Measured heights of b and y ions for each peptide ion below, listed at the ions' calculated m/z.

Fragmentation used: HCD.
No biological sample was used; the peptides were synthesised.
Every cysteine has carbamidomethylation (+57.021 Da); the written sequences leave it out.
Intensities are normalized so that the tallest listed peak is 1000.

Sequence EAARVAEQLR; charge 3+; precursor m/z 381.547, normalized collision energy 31
175.1190: 714 y1
201.0870: 71 b2
288.2030: 500 y2
416.2616: 929 y3
436.2591: 190 y7++
471.7776: 714 y8++
507.2962: 500 y9++
527.2936: 405 b5
545.3042: 1000 y4
598.3307: 71 b6
616.3413: 381 y5
715.4097: 95 y6

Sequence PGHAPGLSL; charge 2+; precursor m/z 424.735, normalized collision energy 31
110.0706: 310 imm H
132.1019: 840 y1
155.0815: 140 b2
219.1339: 1000 y2
259.1295: 100 b6++
292.1404: 500 b3
359.1876: 240 b8++
363.1775: 830 b4
460.2303: 90 b5
486.2922: 150 y5
517.2518: 600 b6
630.3358: 610 b7
717.3679: 130 b8

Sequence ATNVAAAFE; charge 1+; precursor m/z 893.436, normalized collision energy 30
148.0604: 40 y1
173.0921: 50 b2
287.1350: 710 b3
295.1288: 440 y2
366.1660: 60 y3
386.2034: 1000 b4
437.2031: 60 y4
457.2405: 610 b5
528.2776: 730 b6
599.3148: 550 b7
746.3832: 110 b8